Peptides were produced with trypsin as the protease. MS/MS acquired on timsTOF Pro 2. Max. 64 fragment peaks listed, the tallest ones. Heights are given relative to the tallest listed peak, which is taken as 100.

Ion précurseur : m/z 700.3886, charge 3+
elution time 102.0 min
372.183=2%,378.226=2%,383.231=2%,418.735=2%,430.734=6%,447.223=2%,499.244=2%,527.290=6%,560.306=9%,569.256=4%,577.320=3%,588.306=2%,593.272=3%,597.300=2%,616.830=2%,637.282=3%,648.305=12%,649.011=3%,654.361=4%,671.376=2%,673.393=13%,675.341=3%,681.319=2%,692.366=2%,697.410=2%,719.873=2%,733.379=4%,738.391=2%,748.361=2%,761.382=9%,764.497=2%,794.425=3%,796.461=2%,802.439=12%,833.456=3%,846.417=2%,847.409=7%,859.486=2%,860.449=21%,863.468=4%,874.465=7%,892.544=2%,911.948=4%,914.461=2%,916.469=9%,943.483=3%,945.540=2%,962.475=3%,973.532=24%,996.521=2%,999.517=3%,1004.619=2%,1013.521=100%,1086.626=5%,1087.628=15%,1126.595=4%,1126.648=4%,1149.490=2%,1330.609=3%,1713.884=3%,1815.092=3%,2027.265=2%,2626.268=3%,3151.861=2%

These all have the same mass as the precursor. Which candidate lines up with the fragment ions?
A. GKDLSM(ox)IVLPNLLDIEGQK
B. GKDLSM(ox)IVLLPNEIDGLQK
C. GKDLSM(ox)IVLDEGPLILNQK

Result: B, GKDLSM(ox)IVLLPNEIDGLQK.

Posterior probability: 99%
Ion assignments: {"b8^2": 430.734, "y5": 560.306, "internal PNEID": 569.256, "b6": 648.305, "y6": 673.393, "b7": 761.382, "b8-64": 796.461, "y7": 802.439, "b8": 860.449, "y8": 916.469, "a9": 945.540, "b9": 973.532, "y9": 1013.521, "b10": 1086.626, "y10": 1126.595}